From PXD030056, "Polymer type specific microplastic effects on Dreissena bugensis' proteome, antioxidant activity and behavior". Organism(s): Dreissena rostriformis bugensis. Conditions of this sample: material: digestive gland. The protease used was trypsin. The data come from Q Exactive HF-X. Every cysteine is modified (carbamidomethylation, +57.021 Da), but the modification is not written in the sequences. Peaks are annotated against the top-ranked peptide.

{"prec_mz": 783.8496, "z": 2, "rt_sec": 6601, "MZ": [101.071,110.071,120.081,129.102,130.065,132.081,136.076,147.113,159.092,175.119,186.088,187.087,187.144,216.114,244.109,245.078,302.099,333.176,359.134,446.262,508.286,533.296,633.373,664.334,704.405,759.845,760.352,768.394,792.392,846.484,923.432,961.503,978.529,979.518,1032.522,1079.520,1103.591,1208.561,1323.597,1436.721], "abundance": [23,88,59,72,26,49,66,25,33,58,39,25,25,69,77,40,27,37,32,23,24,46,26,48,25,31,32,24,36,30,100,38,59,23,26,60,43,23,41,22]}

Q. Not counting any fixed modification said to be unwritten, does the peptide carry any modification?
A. No.

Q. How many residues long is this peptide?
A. It contains 14 residues.

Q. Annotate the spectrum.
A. imm Q (101.071) | y1-H2O (129.102) | y1 (147.113) | imm W (159.092) | a2 (216.114) | b2 (244.109) | int(DEG) (302.099) | y3 (333.176) | b3 (359.134) | y4 (446.262) | y5 (533.296) | y6 (664.334) | y7 (792.392) | y8 (923.432) | y10 (1079.520) | y11 (1208.561) | y12 (1323.597)

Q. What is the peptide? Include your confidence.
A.
#1 GWDEGVMQMSLGEK - almost certain

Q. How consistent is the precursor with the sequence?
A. From the calculated m/z, 783.8500, an error of -0.5 ppm follows.

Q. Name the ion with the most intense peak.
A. The ion at m/z 923.432 is y8, corresponding to the last 8 residues (MQMSLGEK), charge 1+.

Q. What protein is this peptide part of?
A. peptidylprolyl isomerase (DPMN_176995, A0A9D4EAW6, Dreissena polymorpha), residues 59 to 72 (not unique: other genes encoding it, 1).